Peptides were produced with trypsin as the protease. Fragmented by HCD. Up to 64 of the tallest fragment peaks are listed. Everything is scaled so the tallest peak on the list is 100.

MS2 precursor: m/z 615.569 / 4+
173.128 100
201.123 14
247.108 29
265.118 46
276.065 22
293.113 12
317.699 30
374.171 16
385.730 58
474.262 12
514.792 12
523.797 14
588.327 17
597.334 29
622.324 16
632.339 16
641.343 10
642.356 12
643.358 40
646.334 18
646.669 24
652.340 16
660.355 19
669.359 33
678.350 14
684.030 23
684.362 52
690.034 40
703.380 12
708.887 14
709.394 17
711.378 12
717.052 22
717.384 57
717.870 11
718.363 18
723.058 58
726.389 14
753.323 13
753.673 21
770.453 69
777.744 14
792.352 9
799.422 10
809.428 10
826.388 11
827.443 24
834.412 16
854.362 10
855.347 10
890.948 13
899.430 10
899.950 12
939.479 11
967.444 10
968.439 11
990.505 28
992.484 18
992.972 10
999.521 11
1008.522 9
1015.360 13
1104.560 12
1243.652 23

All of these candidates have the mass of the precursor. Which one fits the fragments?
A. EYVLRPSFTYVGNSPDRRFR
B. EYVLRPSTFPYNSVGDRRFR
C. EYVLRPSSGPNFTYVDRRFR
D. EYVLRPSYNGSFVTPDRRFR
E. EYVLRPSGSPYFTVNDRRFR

Chosen: D (EYVLRPSYNGSFVTPDRRFR). Match counts for b and y ions: 8 for A, 6 for B, 6 for C, 12 for D and 6 for E.

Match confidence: near certain
Fragment annotation: y4++ 317.699; y7++ 474.262; y8++ 523.797; y9++ 597.334; y11++ 669.359; y12++ 726.389; y15++ 899.950; y16+++ 652.340; y17+++ 690.034; y18+++ 723.058; b2 293.113; b8 1008.522; y8-H2O++ 514.792; y9-H2O++ 588.327; y10-NH3++ 632.339; y11-H2O++ 660.355; y12-H2O++ 717.384; y12-NH3++ 717.870; y15-H2O++ 890.948; b3-H2O 374.171; b5-H2O 643.358; b7-H2O 827.443; b8-H2O 990.505; b9-H2O 1104.560; a2 265.118; internal VT-CO 173.128; internal VT 201.123